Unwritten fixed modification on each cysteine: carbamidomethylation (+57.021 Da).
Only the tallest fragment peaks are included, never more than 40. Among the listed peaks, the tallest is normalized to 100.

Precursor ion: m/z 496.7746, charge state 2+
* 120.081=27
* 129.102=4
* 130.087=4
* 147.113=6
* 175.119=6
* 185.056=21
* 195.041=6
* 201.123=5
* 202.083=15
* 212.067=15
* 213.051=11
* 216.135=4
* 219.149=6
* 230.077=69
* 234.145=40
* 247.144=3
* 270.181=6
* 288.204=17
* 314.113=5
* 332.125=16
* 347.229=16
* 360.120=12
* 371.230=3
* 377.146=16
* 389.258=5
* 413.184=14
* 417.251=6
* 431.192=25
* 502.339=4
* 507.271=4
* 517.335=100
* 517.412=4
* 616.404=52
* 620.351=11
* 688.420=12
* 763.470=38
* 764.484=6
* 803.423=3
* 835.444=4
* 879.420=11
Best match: DNFVGLISK (99%)
Modifications: none | Molecular formula: C45H73N11O14 | Calculated mass: 991.5338 Da | Bonds covered: 6 of 8 | Neutral mass: 991.535 Da | Order not fixed by the main ion series: D1-N2, G5-L6
Interpreted peaks: 147.113 = y1 | 234.145 = y2 | 347.229 = y3 | 517.335 = y5 | 616.404 = y6 | 763.470 = y7 | 230.077 = b2 | 377.146 = b3 | 129.102 = y1-H2O | 130.087 = y1-NH3 | 216.135 = y2-H2O | 212.067 = b2-H2O | 213.051 = b2-NH3 | 360.120 = b3-NH3 | 202.083 = a2 | 201.123 = int(IS) | 219.149 = int(FV-CO) | 247.144 = int(FV) | 270.181 = int(VGL) | 371.230 = int(GLIS) | 417.251 = int(FVGL) | 120.081 = immonium F

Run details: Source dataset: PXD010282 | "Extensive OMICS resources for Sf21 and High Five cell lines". The study's record names Spodoptera frugiperda and Trichoplusia ni. Conditions of this sample: strain: High Five; material: cells; extract: tryptic peptides, high pH reversed-phase prefractionated; method: MaxQuant Andromeda peak list, HCD FTMS. Peptides were produced with trypsin as the protease. Charge deconvolution was applied to those fragments whose charge was readable.